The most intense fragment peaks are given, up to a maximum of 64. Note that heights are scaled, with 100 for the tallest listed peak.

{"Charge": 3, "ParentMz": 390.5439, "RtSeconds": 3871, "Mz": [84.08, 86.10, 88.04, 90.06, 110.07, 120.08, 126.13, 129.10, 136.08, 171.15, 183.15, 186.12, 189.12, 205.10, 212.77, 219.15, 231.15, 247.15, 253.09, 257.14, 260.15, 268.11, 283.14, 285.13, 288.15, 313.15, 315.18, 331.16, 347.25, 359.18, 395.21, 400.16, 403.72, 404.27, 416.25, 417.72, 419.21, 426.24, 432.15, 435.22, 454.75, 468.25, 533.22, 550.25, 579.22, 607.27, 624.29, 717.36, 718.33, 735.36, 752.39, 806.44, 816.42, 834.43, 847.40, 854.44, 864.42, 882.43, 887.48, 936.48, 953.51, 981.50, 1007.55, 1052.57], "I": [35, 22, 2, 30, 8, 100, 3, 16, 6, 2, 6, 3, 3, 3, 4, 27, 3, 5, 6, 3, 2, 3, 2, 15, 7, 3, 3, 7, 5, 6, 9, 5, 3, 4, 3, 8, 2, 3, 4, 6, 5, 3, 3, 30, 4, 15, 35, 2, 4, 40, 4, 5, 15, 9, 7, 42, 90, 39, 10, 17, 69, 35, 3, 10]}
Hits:
- RMFDGKFVVA, probability 99%
Molecular formula: C54H84N14O13S; Monoisotopic mass: 1168.6063 Da; Intensity explained: 67%; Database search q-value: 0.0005; From protein: Serine/threonine-protein kinase Kist (UHMK1, Q8TAS1); Measured neutral mass: 1168.610 Da; Residues the ladder does not order: R1-M2
Fragment annotation: 84.08 is immonium K-NH3 | 88.04 is immonium D | 90.06 is y1 | 120.08 is immonium F | 186.12 is int(GK) | 189.12 is y2 | 219.15 is int(FV-CO) | 247.15 is int(FV) | 260.15 is a2 | 288.15 is b2 | 359.18 is b6-H2O^2+ | 435.22 is b3 | 533.22 is b4-NH3 | 550.25 is b4 | 607.27 is b5 | 717.36 is b6-H2O | 718.33 is b6-NH3 | 735.36 is b6 | 854.44 is a7 | 864.42 is b7-H2O | 882.43 is b7 | 953.51 is a8 | 981.50 is b8

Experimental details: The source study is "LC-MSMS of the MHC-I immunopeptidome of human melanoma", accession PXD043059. The sample originates from Homo sapiens. Conditions of this sample: extract: MHC class I immunoprecipitated peptides. The peptides were not produced by a protease digestion step. Measurements were performed with orbitrap as the instrument.